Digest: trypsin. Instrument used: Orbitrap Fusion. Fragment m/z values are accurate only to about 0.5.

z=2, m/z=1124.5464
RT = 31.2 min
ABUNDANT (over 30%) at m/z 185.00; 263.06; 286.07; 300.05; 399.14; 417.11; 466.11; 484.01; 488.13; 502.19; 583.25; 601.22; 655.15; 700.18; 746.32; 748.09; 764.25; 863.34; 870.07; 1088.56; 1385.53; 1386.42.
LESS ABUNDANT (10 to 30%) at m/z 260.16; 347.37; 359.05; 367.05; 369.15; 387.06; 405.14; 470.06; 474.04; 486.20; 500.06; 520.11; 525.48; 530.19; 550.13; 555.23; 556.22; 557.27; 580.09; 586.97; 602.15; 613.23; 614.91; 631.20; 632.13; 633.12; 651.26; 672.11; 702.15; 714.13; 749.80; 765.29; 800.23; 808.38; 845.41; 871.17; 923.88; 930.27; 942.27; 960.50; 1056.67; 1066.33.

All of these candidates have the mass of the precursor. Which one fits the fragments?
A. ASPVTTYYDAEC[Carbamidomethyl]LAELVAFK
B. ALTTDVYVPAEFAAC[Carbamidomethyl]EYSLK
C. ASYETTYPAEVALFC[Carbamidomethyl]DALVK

Selected: B, ALTTDVYVPAEFAAC[Carbamidomethyl]EYSLK.

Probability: 99%
Assigned peaks:
1385.53  y12
286.07  b3
1088.56  y9
583.25  b6-H2O
601.22  b6
1386.42  y12 iso1
185.00  b2
746.32  b7-H2O
863.34  b8
502.19  b5
764.25  b7
845.41  b8-H2O
260.16  y2
960.50  b9
387.06  b4
369.15  b4-H2O
359.05  a4